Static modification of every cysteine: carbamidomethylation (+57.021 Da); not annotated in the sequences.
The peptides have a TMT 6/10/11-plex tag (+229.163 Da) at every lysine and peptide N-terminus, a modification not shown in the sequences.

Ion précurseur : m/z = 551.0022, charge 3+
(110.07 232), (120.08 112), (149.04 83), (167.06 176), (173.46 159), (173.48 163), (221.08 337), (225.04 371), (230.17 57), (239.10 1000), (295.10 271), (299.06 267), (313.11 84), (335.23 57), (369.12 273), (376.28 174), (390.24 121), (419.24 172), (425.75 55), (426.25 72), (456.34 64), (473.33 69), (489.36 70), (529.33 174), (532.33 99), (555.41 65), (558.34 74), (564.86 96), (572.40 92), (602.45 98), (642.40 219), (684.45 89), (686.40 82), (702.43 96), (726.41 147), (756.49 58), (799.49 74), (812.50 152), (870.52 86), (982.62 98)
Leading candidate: LLVEAGLGHLPFR
Confidence: 99%
PTMs: only the fixed ones | Precursor error: +1.7 ppm | Backbone bonds with an ion: 7 of 12 | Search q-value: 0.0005 | Organism: Chlamydomonas reinhardtii | Observed mass: 1649.985 Da | Residues the ladder does not order: L1-L2, A5-L7, P11-R13
Annotated peaks: 110.07 = Imm-H, 120.08 = Imm-F, 230.17 = intact tag, 419.24 = y3, 456.34 = b2, 532.33 = y4, 555.41 = b3, 684.45 = b4, 726.41 = y6, 982.62 = b8

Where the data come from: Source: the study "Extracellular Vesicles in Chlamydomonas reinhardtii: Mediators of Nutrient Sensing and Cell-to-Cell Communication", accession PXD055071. The sample was obtained from Chlamydomonas reinhardtii. Recorded for this sample: material: extracellular vesicles from culture medium. The sample was digested using trypsin. The fragmentation method was HCD, and the measurements were made on Orbitrap Fusion.